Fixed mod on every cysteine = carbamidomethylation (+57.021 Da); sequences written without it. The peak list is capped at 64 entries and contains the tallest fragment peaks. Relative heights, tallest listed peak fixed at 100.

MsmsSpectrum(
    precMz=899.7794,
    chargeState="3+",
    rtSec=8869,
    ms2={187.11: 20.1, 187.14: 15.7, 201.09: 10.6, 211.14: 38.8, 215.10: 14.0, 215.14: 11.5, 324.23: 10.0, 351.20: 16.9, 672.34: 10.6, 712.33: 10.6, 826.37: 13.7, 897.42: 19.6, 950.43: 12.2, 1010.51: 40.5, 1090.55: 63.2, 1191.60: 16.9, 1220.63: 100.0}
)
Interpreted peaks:
351.20 y3
712.33 y6
897.42 y8
1010.51 y9
1220.63 y11
215.14 b2
950.43 b9
187.11 y2-NH3
187.14 a2
201.09 internal EA
211.14 internal PI
215.10 internal DV
324.23 internal PIL
Ranking:
* TLGEFEAMAEALDVPILANMTEFGK (likely, 65%)
* TIGEFEAMAEALDVPILANMTEFGK (long shot, 20%)
These differ only by I and L, which have the same mass.

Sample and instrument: Sampled organism(s): Microbacterium sp. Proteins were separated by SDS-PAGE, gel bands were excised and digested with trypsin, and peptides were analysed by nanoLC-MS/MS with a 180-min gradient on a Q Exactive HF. The sample: strain: HG3. The protein sample was treated with trypsin for digestion. The experiment used Q Exactive HF as its mass spectrometer.